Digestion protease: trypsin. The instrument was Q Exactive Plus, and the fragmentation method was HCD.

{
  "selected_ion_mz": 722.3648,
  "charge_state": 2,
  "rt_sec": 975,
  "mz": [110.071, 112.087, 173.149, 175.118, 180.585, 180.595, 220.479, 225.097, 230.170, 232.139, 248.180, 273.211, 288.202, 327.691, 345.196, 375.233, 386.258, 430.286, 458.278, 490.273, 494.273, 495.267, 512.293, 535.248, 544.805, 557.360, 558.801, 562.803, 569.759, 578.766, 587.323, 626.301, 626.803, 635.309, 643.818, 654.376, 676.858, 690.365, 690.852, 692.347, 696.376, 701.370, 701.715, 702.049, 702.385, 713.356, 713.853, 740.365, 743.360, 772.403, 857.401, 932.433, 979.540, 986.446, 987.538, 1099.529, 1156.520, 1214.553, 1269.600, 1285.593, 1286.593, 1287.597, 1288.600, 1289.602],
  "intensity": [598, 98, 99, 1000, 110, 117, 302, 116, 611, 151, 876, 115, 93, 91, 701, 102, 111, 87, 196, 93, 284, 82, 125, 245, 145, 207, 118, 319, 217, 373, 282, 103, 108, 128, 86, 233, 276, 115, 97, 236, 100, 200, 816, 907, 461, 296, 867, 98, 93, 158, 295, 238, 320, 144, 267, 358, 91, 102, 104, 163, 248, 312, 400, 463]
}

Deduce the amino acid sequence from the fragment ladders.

Precursor (2+) at m/z 722.3648: neutral mass 1442.715 Da.

Beginning at water plus a proton (19.018), read the y ions from the C-terminus:
y1 175.118: +156.100 = R
y2 288.202: +113.084 = L/I
y3 375.233: +87.031 = S
y4 512.293: +137.060 = H
y6 743.360: +231.067 = possibly A + C(+57.02) (order not shown)
y7 857.401: +114.041 = N
y8 986.446: +129.045 = E
y9 1099.529: +113.083 = L/I
From: last y ion; to: whole peptide (MH+); difference: 344.19 = D with the terminal +229.16

b-ion ladder, read starting at the N-terminus, from a single proton (1.007):
b1 345.196: +344.189 = D with the terminal +229.16
b2 458.278: +113.082 = L/I
b3 587.323: +129.045 = E
b4 701.370: +114.047 = N
b5 772.403: +71.033 = A
b6 932.433: +160.030 = C(+57.02)
b8 1156.520: +224.087 = possibly H + S (order not shown)
b9 1269.600: +113.080 = L/I
Final b -> MH+ less water: 156.11 = R

Answer: the peptide is [+229.1629]-DLENAC[+57.0215]HSLR, with calculated mass 1442.714 Da. The mass differences alone cannot distinguish L from I.

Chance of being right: 99%
Annotated peaks: 175.118 [y1], 288.202 [y2], 375.233 [y3], 512.293 [y4], 743.360 [y6], 857.401 [y7], 986.446 [y8], 1099.529 [y9], 345.196 [b1], 458.278 [b2], 587.323 [b3], 701.370 [b4], 772.403 [b5], 932.433 [b6], 535.248 [b7 2+], 1156.520 [b8], 578.766 [b8 2+], 1269.600 [b9], 635.309 [b9 2+], 495.267 [y4-NH3], 569.759 [b8-H2O 2+], 626.301 [b9-H2O 2+], 430.286 [a2], 713.356 [precursor-H2O 2+], 713.853 [precursor-NH3 2+], 225.097 [internal HS], 110.071 [Imm-H], 112.087 [Imm-R-NH3], 230.170 [whole tag], 626.803 [b9-H2O 2+ iso1]